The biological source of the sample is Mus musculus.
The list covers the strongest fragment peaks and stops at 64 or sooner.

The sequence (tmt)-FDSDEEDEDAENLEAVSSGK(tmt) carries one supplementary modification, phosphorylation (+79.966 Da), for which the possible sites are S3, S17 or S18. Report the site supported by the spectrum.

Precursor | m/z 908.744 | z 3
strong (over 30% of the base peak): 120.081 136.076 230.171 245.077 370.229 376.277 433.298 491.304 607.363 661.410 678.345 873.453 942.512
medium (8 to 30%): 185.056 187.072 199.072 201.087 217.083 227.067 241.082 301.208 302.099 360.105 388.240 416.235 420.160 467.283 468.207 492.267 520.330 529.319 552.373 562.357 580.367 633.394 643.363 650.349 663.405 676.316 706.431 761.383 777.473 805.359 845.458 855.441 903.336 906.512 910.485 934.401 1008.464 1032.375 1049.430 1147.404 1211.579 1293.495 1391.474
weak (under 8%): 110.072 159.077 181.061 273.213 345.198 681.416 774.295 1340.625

Take y4 at 607.363, y5 at 706.431 and y6 at 777.473: this evidence fits S3 and not S17. A modification at S3 accounts for y3 at 520.330, y4 at 607.363 and y5 at 706.431, whereas one at S18 does not. The modification sits at S3, so the peptide is (tmt)-FDS(ph)DEEDEDAENLEAVSSGK(tmt).

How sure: 0.90
Assignments: [(376.277, "y1"), (433.298, "y2"), (520.330, "y3"), (607.363, "y4"), (706.431, "y5"), (777.473, "y6"), (906.512, "y7"), (492.267, "b2"), (774.295, "b4"), (903.336, "b5"), (1032.375, "b6"), (1147.404, "b7"), (1391.474, "b9"), (676.316, "b4-H3PO4"), (805.359, "b5-H3PO4"), (934.401, "b6-H3PO4"), (1049.430, "b7-H3PO4"), (1293.495, "b9-H3PO4"), (360.105, "internal-DED"), (120.081, "imm F"), (230.171, "whole tag")]